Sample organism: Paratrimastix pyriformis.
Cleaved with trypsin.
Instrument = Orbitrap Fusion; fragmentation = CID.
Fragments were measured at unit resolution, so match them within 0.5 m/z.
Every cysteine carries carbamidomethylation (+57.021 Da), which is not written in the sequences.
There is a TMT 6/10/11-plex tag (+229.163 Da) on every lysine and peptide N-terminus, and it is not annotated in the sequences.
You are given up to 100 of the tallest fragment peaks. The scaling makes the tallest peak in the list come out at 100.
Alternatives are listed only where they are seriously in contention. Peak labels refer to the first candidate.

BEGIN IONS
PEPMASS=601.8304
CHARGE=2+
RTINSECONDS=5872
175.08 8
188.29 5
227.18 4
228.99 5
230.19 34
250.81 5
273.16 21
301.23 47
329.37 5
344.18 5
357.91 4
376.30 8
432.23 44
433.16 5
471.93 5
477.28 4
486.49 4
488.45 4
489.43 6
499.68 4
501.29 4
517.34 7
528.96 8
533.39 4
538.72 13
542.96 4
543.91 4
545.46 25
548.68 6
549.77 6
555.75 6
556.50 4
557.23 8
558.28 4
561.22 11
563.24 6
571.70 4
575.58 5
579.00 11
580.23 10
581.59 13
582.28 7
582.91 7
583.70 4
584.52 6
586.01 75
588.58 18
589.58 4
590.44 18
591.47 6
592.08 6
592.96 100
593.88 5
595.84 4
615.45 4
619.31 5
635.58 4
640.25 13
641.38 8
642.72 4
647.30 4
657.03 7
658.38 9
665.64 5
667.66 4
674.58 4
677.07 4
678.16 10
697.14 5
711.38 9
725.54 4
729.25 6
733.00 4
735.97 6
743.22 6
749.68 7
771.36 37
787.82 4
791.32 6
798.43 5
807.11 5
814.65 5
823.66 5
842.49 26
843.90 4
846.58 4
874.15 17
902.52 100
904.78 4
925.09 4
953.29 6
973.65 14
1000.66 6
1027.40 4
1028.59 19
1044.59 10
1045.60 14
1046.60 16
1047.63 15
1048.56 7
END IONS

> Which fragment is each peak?
175.08 y1
432.23 y3
561.22 y4
658.38 y5
902.52 y7
301.23 b1
545.46 b3
771.36 b5
842.49 b6
1028.59 b7
344.18 y2-NH3
640.25 y5-H2O
273.16 a1
517.34 a3
592.96 parent-H2O 2+
433.16 y3 13C

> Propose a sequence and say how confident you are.
APFPEAWR
Confidence: 95%

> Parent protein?
UPF0160 protein C27H6.8 (PAPYR_5828, A0ABQ8UJ46), residues 283 to 290.

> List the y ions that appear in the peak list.
y1, y3, y4, y5 and y7.